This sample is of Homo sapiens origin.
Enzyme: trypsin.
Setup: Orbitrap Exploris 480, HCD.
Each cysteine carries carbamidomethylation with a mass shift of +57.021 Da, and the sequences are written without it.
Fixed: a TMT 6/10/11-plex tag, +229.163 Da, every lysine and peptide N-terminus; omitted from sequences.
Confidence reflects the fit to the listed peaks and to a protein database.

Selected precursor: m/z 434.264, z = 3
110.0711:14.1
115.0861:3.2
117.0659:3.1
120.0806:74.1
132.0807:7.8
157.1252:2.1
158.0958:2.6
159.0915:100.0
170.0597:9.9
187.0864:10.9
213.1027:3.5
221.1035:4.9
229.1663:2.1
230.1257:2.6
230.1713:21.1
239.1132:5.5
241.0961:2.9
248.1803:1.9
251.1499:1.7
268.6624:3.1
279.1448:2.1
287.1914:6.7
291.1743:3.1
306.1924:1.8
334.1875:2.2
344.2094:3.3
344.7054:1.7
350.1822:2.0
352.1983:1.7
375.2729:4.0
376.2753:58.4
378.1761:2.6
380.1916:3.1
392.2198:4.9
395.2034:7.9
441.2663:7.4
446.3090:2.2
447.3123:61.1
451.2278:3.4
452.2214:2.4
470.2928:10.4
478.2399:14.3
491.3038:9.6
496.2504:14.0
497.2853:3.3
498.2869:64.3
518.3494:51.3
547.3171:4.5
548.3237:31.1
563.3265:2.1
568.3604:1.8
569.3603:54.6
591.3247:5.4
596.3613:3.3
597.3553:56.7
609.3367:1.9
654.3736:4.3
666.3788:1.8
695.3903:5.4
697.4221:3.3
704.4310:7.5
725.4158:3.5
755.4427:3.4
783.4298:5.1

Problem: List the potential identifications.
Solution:
1. GPGGVWAAK (confidence 99%)

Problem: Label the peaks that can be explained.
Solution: 376.2753: y1, 447.3123: y2, 518.3494: y3, 704.4310: y4, 287.1914: b1, 441.2663: b3, 498.2869: b4, 597.3553: b5, 783.4298: b6, 470.2928: a4, 569.3603: a5, 755.4427: a6, 159.0915: W immonium, 230.1713: cleaved tag

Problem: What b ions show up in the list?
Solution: b1, b3, b4, b5 and b6.

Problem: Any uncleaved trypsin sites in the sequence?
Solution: There are none.